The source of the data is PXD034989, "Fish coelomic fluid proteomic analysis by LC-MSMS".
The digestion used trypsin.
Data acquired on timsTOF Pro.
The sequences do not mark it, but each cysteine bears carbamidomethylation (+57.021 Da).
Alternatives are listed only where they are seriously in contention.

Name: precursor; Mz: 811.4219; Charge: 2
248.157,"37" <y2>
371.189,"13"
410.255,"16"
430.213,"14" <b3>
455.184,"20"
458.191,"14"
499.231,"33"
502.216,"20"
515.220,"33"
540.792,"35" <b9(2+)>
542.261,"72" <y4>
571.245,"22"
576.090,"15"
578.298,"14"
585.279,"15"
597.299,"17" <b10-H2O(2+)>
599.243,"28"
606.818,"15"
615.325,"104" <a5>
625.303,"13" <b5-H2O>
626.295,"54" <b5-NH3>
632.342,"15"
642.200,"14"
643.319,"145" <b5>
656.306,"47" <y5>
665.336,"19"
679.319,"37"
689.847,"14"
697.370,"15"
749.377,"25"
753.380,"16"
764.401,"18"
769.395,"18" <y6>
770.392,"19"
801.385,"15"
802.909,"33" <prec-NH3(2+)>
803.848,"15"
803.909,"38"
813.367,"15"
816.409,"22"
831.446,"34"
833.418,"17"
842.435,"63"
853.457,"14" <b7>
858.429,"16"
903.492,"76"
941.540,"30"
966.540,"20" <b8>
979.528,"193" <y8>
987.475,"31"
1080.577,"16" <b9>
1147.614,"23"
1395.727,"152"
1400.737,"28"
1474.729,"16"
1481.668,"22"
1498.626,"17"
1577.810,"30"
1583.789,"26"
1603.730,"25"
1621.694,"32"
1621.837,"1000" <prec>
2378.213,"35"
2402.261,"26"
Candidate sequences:
  KWDNVPILNMYTK - near certain
PTMs: none
Calculated mass: 1620.8334 Da
Bonds covered: 6 of 12
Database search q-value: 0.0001
Measured neutral mass: 1620.829 Da
Order not shown by the fragments: K1-D3, N4-V5, P6-I7, M10-Y11, T12-K13